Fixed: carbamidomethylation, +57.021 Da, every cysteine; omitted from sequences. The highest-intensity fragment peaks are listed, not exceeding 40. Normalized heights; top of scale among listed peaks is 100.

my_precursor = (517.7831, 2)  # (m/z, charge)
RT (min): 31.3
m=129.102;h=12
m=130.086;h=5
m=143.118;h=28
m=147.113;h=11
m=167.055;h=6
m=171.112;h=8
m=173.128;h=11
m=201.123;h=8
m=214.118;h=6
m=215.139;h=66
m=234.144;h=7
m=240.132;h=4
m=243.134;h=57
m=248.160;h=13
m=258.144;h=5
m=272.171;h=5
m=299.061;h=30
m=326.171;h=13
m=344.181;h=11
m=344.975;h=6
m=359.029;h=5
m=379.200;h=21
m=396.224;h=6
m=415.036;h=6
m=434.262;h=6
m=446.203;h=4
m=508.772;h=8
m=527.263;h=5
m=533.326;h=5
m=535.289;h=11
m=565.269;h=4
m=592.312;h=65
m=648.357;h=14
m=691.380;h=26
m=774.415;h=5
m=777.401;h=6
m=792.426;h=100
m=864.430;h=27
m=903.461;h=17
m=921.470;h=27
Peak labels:
* 147.113 = y1
* 248.160 = y2
* 379.200 = y3
* 535.289 = y5
* 592.312 = y6
* 691.380 = y7
* 792.426 = y8
* 921.470 = y9
* 243.134 = b2
* 344.181 = b3
* 129.102 = y1-H2O
* 130.086 = y1-NH3
* 774.415 = y8-H2O
* 903.461 = y9-H2O
* 326.171 = b3-H2O
* 215.139 = a2
* 508.772 = prec-H2O++
* 173.128 = internal TV-CO
* 201.123 = internal TV
* 214.118 = internal VGG
* 240.132 = internal TVG-H2O
* 258.144 = internal TVG
Potential peptides:
* IETVGGVMTK (prob. 99%)
Formula: C44H79N11O15S | Intensity explained: 74% | Cleavages seen: 8 of 9 | Observed mass: 1033.552 Da | Order not fixed by the main ion series: G6-V7

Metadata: The sample derives from Homo sapiens. How were the ions fragmented? By HCD.